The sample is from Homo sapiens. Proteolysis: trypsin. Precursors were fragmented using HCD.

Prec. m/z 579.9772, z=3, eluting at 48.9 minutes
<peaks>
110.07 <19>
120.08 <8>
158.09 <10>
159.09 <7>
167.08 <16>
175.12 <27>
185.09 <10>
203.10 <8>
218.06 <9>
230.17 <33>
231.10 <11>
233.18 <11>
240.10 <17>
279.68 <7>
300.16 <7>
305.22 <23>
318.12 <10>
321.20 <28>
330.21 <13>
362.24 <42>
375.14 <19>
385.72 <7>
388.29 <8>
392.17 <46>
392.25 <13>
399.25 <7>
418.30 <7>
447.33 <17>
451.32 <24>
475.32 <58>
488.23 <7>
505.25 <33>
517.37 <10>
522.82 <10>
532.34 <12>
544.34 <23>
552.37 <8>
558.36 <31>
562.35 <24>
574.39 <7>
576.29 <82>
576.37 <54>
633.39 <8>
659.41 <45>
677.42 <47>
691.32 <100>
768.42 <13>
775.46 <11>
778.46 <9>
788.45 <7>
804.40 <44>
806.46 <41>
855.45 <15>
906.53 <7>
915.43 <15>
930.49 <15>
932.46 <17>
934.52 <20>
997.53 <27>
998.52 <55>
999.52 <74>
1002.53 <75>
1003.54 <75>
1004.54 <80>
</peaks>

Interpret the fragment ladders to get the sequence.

With m/z 579.9772 and charge 3+, the precursor has a neutral mass of 1736.910 Da.

y series read C-terminus first; origin at water plus a proton (19.018):
y1 175.12: +156.10 = R
y3 392.17: +217.05 = possibly C(+57.02) + G
y4 505.25: +113.08 = L/I
y5 576.29: +71.04 = A
y6 691.32: +115.03 = D
y7 804.40: +113.08 = L/I
y8 932.46: +128.06 = Q
From the last y ion up to MH+: 805.46 = a stretch of undetermined residues

The b ions, taken from the N-terminus, build up from a proton (1.007):
b1 362.24: +361.23 = G with the terminal +304.21
b2 475.32: +113.08 = L/I
b3 576.37: +101.05 = T
b4 677.42: +101.05 = T
b5 806.46: +129.04 = E
b6 934.52: +128.06 = Q

Together the steps give [+304.2071]-GLTTEQLDAL<gap 217.05>R, with each open stretch written as its mass. L stands for leucine or isoleucine, which have the same mass.

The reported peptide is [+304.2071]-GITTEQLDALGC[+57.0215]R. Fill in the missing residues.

Gap 217.05 -> GC[+57.0215] (217.052)
Its calculated mass is 1736.905 Da, and the precursor gives 1736.910.

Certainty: 0.99
What each peak is: 158.09 is y1-NH3+, 175.12 is y1+, 185.09 is TT-H2O internal, 203.10 is TT internal, 218.06 is GC[+57.0215] internal, 231.10 is TE internal, 300.16 is LDA internal, 305.22 is whole tag, 318.12 is y2-NH3+, 362.24 is b1+, 375.14 is y3-NH3+, 392.17 is y3+, 447.33 is a2+, 475.32 is b2+, 488.23 is y4-NH3+, 505.25 is y4+, 558.36 is b3-H2O+, 576.29 is y5+, 576.37 is b3+, 659.41 is b4-H2O+, 677.42 is b4+, 691.32 is y6+, 778.46 is a5+, 788.45 is b5-H2O+, 804.40 is y7+, 806.46 is b5+, 906.53 is a6+, 915.43 is y8-NH3+, 932.46 is y8+, 934.52 is b6+